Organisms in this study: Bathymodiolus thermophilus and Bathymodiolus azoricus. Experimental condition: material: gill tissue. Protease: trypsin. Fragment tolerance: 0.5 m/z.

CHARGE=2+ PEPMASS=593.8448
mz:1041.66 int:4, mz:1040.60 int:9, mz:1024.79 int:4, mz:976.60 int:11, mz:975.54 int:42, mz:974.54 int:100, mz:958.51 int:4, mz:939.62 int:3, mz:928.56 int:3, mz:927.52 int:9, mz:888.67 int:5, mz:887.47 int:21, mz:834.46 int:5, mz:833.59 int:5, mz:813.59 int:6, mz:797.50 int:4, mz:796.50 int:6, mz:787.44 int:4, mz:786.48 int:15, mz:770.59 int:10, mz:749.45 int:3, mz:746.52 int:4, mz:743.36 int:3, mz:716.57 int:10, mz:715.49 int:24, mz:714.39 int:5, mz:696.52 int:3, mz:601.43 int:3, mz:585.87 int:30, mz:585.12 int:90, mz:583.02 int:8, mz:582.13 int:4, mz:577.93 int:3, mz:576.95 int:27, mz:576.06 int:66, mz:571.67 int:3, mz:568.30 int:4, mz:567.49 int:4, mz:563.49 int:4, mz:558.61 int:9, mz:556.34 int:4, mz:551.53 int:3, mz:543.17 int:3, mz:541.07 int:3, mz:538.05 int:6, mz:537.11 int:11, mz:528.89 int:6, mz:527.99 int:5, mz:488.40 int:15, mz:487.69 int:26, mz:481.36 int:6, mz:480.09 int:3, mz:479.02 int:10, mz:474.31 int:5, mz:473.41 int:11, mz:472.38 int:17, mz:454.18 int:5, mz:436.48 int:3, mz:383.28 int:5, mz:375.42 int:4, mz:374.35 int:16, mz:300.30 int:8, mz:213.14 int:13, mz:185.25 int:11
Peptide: IVSTANQVNLK
How sure: 99%
Modifications: none; Elemental formula: C51H91N15O17; Precursor mass error: +2.8 ppm; Intensity explained: 61%; Bond coverage: 9 of 10; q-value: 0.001; Neutral mass: 1185.675 Da
Assignments:
185.25 a2
213.14 b2
300.30 b3
374.35 y3
375.42 y3 isotope
383.28 b4-H2O
454.18 b5-H2O
472.38 b5
479.02 y9-H2O(2+)
487.69 y9(2+)
585.12 precursor-H2O(2+)
601.43 y5
696.52 b7-H2O
714.39 b7
715.49 y6
716.57 y6 isotope
786.48 y7
787.44 y7 isotope
796.50 b8-NH3
797.50 b8-NH3 isotope
813.59 b8
887.47 y8
888.67 y8 isotope
927.52 b9
928.56 b9 isotope
974.54 y9
975.54 y9 isotope
1040.60 b10
1041.66 b10 isotope